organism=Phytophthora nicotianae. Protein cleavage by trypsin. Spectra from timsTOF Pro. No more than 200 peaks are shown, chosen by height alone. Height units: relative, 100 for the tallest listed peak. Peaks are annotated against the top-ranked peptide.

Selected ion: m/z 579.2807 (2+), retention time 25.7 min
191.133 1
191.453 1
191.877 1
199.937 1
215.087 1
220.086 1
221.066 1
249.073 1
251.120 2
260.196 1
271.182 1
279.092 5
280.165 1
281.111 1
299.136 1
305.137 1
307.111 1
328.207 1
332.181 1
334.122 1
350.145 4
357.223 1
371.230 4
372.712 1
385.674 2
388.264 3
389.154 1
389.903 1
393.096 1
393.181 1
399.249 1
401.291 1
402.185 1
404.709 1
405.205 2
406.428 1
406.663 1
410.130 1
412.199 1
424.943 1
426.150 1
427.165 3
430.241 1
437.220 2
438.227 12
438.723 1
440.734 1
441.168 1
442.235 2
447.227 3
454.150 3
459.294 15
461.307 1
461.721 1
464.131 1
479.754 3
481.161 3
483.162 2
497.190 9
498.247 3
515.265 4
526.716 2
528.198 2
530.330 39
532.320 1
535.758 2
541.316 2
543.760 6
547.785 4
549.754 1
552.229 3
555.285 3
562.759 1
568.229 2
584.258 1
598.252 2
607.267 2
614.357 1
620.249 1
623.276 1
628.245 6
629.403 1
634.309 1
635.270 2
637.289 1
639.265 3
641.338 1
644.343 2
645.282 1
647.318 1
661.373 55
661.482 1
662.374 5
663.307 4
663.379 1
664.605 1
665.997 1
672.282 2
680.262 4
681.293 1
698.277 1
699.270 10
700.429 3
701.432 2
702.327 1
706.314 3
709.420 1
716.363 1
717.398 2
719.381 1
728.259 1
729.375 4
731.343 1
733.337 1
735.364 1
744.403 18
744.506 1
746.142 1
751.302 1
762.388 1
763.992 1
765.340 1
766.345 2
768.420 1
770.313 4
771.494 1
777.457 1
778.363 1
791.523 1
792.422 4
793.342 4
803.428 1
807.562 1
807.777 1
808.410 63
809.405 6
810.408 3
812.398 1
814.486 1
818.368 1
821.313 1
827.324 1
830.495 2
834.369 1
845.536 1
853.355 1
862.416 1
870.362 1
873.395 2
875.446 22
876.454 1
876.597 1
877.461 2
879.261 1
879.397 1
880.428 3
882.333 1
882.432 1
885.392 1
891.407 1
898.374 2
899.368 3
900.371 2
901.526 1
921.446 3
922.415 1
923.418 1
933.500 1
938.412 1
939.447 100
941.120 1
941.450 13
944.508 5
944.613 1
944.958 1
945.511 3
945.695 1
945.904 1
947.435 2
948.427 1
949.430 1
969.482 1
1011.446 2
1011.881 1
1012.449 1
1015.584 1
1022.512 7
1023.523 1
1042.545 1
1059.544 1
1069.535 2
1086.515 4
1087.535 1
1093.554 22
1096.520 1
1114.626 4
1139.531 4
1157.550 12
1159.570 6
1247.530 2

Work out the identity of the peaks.
260.20 (y2) | 459.29 (y4) | 530.33 (y5) | 661.37 (y6) | 808.41 (y7) | 404.71 (y7^2) | 939.45 (y8) | 1086.52 (y9) | 543.76 (y9^2) | 497.19 (b4) | 699.27 (b6) | 770.31 (b7) | 898.37 (b8) | 1011.45 (b9) | 371.23 (y3-NH3) | 644.34 (y6-NH3) | 875.45 (y8-CH4SO) | 922.42 (y8-NH3) | 461.72 (y8-NH3^2) | 1022.51 (y9-CH4SO) | 635.27 (b6-CH4SO) | 834.37 (b8-CH4SO) | 1157.55 (prec) | 402.19 (int. MAAQ) | 426.15 (int. FMM[Oxidation]) | 481.16 (int. MM[Oxidation]MA) | 662.37 (y6 M+1) | 663.38 (y6 M+2) | 876.45 (y8-CH4SO M+1) | 923.42 (y8-NH3 M+1) | 1012.45 (b9 M+1) | 1023.52 (y9-CH4SO M+1)

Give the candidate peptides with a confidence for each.
AFMM[Oxidation]MAAQIK - very high

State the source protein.
Ras GTP-binding protein YPT1 (AM587_10017459, W2MVW7), residues 161 to 170 (not unique: other genes encoding it, 1).

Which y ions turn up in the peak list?
y2, y4, y5, y6, y7, y8 and y9.